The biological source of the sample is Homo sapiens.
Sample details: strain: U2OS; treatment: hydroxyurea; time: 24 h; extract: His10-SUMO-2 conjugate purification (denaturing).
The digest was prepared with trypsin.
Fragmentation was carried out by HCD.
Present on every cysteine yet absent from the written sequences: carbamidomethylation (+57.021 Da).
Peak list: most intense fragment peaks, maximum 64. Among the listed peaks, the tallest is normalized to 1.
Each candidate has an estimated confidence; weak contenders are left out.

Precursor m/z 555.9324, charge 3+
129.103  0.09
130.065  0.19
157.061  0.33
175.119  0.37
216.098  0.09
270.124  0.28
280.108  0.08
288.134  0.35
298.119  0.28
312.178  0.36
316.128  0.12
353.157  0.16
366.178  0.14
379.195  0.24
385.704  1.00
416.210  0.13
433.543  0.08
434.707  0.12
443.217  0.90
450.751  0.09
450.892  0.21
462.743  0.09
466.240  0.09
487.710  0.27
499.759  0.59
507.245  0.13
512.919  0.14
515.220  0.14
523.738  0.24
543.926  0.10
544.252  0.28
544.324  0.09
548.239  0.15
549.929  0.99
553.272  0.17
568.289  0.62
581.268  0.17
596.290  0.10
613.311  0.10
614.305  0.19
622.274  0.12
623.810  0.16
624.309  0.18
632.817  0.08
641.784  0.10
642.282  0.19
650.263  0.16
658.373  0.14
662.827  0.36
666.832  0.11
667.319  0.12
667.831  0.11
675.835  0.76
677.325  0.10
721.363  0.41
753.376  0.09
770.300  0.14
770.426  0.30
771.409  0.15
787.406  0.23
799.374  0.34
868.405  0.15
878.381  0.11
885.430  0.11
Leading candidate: EWSQHIN(+0.98)GASHSRR [0.90]
Modifications: deamidation on N7; Chemical formula: C69H104N26O23; Calculated mass: 1664.7768 Da; Explained intensity: 54%; From protein: Matrin-3 (MATR3, P43243); Measured neutral mass: 1664.775 Da; Order taken from the database: S3-Q4, G8-R13
Peaks accounted for: 175.12 y1, 216.10 internal SQ, 288.13 a2, 298.12 b2-H2O, 316.13 b2, 353.16 internal SQH, 366.18 internal HIN(+0.98), 385.70 y7 2+, 434.71 y8-NH3 2+, 443.22 y8 2+, 450.89 y12 3+, 466.24 internal SQHI, 499.76 y9 2+, 512.92 y13 3+, 549.93 p-H2O 3+, 568.29 y10 2+, 623.81 y11-NH3 2+, 624.31 y11-NH3 2+ iso1, 650.26 b5-H2O, 666.83 y12-H2O 2+, 667.32 y12-NH3 2+, 675.84 y12 2+, 753.38 y7-NH3, 868.41 y8-NH3, 878.38 b7-H2O, 885.43 y8